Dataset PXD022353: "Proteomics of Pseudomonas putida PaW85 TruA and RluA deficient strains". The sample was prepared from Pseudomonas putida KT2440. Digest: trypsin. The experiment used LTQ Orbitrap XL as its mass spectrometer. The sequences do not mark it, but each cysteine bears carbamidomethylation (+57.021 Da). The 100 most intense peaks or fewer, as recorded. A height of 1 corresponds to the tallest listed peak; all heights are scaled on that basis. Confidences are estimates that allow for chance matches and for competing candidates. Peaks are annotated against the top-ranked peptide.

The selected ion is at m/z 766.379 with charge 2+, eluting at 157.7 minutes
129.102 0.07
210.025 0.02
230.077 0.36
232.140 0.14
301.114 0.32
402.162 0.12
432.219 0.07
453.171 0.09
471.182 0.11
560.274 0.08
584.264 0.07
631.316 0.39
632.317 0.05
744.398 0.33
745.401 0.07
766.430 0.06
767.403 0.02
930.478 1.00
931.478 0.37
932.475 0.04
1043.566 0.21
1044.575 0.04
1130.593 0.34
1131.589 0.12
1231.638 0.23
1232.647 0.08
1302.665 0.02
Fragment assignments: 232.14: y2 +GR; 432.22: y4 +AE; 560.27: y5 +Q; 631.32: y6 +A; 744.40: y7 +I; 930.48: y8 +W; 1043.57: y9 +I; 1130.59: y10 +S; 1231.64: y11 +T; 230.08: b2 +ND; 301.11: b3 +A; 402.16: b4 +T; 471.18: b5-H2O; 584.26: b6-H2O; 632.32: y6 13C; 745.40: y7 13C; 931.48: y8 13C; 932.48: y8 13C2; 1044.58: y9 13C; 1131.59: y10 13C; 1232.65: y11 13C
Possible peptides: {"NDATSIWIAQAEGR": "99%"}
Molecular formula: C65H102N20O23
Organism: Pseudomonas putida
Observed mass: 1530.743 Da
Order not shown by the fragments: N1-D2, A11-E12, G13-R14